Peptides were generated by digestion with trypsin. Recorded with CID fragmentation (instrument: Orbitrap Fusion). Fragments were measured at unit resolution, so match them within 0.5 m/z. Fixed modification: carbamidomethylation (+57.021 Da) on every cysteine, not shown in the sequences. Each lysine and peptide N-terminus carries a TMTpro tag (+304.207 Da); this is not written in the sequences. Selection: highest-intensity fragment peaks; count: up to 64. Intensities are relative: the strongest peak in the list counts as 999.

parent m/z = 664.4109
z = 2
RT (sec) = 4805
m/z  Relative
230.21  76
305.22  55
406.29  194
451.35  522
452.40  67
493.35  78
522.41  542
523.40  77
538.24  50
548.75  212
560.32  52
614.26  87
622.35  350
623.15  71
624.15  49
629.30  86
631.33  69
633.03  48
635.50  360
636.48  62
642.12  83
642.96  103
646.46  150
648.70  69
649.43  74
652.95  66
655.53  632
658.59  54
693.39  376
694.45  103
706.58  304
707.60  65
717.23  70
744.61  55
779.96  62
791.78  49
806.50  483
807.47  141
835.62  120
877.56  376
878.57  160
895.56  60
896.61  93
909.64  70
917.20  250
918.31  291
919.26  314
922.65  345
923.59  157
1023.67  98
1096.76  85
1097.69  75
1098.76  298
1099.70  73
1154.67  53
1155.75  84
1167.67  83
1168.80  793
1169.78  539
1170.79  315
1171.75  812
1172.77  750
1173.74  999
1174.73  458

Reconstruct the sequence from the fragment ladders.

Since the precursor at m/z 664.4109 has charge 2+, its neutral mass is 1326.807 Da.

y ions read from the C-terminal end; the starting point is water plus a proton (19.018):
y1 451.35: +432.33 = K(+304.21)
y2 522.41: +71.06 = A
y3 635.50: +113.09 = L/I
y4 706.58: +71.08 = A
y5 835.62: +129.04 = E
y6 922.65: +87.03 = S
End of the y ladder to MH+: 405.16 = T with the terminal +304.21

b ions, from the N-terminus, starting at a proton (1.007):
b1 406.29: +405.28 = T with the terminal +304.21
b2 493.35: +87.06 = S
b3 622.35: +129.00 = E
b4 693.39: +71.04 = A
b5 806.50: +113.11 = L/I
b6 877.56: +71.06 = A
From the final b ion to the full peptide (MH+, water subtracted): 432.24 = K(+304.21)

The peptide that matches is TSEALAK, with a calculated mass of 1326.800 Da. The masses do not tell L from I, so that choice is not read from the ladders.

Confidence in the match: 0.99
Marked peaks: 655.53 p-H2O++; 522.41 y2; 451.35 y1; 806.50 b5; 877.56 b6; 693.39 b4; 635.50 y3; 622.35 b3; 922.65 y6; 706.58 y4; 406.29 b1; 878.57 b6 iso1; 923.59 y6 iso1; 807.47 b5 iso1; 835.62 y5; 694.45 b4 iso1; 493.35 b2; 523.40 y2 iso1; 623.15 b3 iso1; 452.40 y1 iso1; 707.60 y4 iso1; 636.48 y3 iso1